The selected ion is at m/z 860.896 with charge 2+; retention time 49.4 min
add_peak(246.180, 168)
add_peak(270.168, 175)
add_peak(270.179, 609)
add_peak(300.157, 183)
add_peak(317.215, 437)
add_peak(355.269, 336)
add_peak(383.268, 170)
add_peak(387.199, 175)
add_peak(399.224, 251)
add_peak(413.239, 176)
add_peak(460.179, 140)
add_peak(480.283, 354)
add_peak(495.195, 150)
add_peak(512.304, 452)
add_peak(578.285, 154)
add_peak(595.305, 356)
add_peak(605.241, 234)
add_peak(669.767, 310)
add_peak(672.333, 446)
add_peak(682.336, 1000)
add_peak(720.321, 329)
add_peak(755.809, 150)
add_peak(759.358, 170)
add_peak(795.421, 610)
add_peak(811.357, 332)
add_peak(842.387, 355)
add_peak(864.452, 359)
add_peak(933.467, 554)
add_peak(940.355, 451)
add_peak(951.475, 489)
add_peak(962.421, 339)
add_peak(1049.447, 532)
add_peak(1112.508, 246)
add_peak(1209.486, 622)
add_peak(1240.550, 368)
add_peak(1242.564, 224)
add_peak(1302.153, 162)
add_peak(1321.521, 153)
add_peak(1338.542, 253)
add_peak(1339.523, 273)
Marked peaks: 246.180 -> y2; 317.215 -> y3; 480.283 -> y4; 595.305 -> y5; 682.336 -> y6; 795.421 -> y7; 962.421 -> y8; 1049.447 -> y9; 1209.486 -> y10; 605.241 -> y10^2; 1338.542 -> y11; 669.767 -> y11^2; 811.357 -> y14^2; 270.179 -> b3; 383.268 -> b4; 512.304 -> b5; 672.333 -> b6; 759.358 -> b7; 578.285 -> y5-17; 864.452 -> y8-98; 951.475 -> y9-98; 1240.550 -> y11-98; 355.269 -> a4; 413.239 -> IGIE internal
Putative IDs: {"VIGIEC(+57.02)SS(+79.97)ISDYAVK": 0.98}
Calculated monoisotopic mass: 1719.7791 Da
Explained intensity: 70%
Cleavages seen: 12 of 14
Order not shown by the fragments: I2-G3, V14-K15

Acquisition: This one is from Homo sapiens. Enzymatic digestion was performed using trypsin. The mass spectrometer used for acquisition was autoflex.